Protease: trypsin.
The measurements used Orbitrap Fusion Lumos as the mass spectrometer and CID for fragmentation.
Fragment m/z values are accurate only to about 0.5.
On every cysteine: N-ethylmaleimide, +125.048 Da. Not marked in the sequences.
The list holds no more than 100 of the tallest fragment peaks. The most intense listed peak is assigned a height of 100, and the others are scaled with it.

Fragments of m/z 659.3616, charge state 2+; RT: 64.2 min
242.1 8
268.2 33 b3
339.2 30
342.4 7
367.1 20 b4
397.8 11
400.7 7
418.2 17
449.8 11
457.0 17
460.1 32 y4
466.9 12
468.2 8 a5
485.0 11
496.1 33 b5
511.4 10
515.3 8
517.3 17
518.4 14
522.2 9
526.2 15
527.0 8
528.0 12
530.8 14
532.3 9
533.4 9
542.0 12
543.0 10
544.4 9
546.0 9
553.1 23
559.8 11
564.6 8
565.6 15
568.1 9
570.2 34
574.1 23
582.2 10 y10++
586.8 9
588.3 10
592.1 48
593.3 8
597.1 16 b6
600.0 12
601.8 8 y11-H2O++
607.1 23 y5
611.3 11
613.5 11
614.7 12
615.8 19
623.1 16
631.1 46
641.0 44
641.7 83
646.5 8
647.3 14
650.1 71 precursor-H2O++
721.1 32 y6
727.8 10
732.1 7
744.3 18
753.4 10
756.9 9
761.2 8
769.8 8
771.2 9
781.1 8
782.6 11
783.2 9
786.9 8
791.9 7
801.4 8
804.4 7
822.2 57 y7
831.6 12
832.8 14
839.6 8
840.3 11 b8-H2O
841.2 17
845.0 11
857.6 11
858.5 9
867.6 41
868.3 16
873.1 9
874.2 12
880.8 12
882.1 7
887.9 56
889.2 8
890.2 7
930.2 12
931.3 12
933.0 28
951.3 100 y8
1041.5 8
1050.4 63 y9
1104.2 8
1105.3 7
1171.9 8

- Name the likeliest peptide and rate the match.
  1. PGLVETNFSVVR | very strong

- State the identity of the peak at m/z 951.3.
  The peak at m/z 951.3 is y8: the last 8 residues (ETNFSVVR), charge 1+.

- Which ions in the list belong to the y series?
  y4, y5, y6, y7, y8, y9 and y10.

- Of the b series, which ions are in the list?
  b3, b4, b5 and b6.

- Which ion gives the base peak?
  Identity of m/z 951.3: y8 - the last 8 residues (ETNFSVVR), charge 1+.